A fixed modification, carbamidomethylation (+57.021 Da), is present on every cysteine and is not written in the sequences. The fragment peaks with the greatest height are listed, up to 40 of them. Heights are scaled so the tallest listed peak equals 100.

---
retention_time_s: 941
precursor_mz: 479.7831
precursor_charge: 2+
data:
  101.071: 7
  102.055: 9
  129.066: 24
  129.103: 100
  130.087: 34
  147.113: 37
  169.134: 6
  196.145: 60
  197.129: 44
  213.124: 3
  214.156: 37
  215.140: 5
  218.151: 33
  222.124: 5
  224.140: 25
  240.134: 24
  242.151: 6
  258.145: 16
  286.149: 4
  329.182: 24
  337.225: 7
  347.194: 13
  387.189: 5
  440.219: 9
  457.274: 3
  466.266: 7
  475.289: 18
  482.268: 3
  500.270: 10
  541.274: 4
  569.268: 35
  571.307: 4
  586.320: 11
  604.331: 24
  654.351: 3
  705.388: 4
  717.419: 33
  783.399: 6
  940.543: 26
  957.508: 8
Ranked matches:
* QIIEKEAK (confidence 0.99)
PTMs: none
Calculated monoisotopic mass: 957.5495 Da
Mass error: +2.2 ppm
Backbone bonds with an ion: 6 of 7
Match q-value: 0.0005
Measured neutral mass: 957.552 Da
Ions assigned: 101.071 a1, 102.055 Imm-E, 129.103 y1-H2O, 130.087 y1-NH3, 147.113 y1, 214.156 a2, 218.151 y2, 224.140 b2-H2O, 240.134 int. EK-H2O, 242.151 b2, 258.145 int. EK, 329.182 y3-H2O, 337.225 b3-H2O, 347.194 y3, 387.189 int. EKE, 457.274 y4-H2O, 466.266 b4-H2O, 475.289 y4, 500.270 int. IEKE, 586.320 y5-H2O, 604.331 y5, 717.419 y6

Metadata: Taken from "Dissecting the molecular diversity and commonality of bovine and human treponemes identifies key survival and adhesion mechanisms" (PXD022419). The sample: material: cell pellet. Protease for the digest: trypsin. The peptides were measured on Q Exactive.